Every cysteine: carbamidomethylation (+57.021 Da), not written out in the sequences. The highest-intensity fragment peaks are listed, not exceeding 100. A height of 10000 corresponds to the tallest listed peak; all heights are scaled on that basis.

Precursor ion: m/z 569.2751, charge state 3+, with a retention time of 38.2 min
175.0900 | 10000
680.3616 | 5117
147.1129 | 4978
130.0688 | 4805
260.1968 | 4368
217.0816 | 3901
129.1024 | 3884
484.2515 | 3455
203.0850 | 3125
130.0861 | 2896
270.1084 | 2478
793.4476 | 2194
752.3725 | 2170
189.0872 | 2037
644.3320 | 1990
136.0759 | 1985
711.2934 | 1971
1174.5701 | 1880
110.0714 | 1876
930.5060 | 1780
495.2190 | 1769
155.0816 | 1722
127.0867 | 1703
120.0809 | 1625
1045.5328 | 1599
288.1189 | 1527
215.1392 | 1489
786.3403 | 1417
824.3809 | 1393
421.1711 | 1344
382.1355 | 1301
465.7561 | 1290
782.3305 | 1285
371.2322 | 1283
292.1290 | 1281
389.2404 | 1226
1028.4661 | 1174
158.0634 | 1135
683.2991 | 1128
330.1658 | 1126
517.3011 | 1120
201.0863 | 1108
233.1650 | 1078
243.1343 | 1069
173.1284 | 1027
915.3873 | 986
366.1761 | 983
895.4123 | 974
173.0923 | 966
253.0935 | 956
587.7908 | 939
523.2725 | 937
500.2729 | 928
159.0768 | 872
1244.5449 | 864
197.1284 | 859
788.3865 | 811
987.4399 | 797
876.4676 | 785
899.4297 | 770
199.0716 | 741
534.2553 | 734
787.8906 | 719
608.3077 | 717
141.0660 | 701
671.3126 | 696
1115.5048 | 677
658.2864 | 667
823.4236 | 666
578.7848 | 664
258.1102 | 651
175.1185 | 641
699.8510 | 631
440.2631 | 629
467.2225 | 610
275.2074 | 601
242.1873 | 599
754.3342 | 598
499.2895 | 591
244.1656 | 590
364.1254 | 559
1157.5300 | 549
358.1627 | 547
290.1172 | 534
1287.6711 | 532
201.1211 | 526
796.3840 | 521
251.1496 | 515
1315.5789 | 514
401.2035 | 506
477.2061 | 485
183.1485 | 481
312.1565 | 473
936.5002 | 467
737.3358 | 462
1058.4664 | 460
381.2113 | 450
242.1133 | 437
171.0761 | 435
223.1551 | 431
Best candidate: MASEIEDHIYQELK
Posterior probability: 0.99
Modifications: none
Mass error: +0.3 ppm
Matched intensity: 66%
Precursor neutral mass: 1704.803 Da
Order taken from the database: none
Peak identities: 175.0900 = a2, 680.3616 = y5, 147.1129 = y1, 260.1968 = y2, 217.0816 = SE internal, 129.1024 = y1-H2O, 203.0850 = b2, 130.0861 = y1-NH3, 270.1084 = ASE-H2O internal, 793.4476 = y6, 752.3725 = y12++, 189.0872 = SE-CO internal, 644.3320 = y10++, 136.0759 = imm. Y, 1174.5701 = y9, 110.0714 = imm. H, 930.5060 = y7, 495.2190 = IEDH internal, 1045.5328 = y8, 288.1189 = ASE internal, 215.1392 = EI-CO internal, 421.1711 = YQE internal, 382.1355 = EDH internal, 465.7561 = y7++, 371.2322 = y3-H2O, 292.1290 = YQ internal, 389.2404 = y3, 330.1658 = SEI internal, 517.3011 = y4, 243.1343 = EI internal, 366.1761 = DHI internal, 253.0935 = DH internal, 587.7908 = y9++, 523.2725 = y8++, 500.2729 = y4-NH3, 159.0768 = AS internal, 788.3865 = y13++ 13C, 199.0716 = SE-H2O internal, 534.2553 = IYQE internal, 787.8906 = y13++, 141.0660 = AS-H2O internal, 578.7848 = y9-H2O++, 258.1102 = QE internal, 699.8510 = y11-H2O++, 242.1873 = y2-H2O, 499.2895 = y4-H2O, 364.1254 = EDH-H2O internal, 358.1627 = IED internal, 290.1172 = b3, 1287.6711 = y10, 251.1496 = HI internal, 401.2035 = ASEI internal, 312.1565 = SEI-H2O internal, 223.1551 = HI-CO internal

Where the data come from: Conditions of this sample: run type: standard. Tandem mass spectra were obtained by HCD. These are synthetic peptides, not a digest.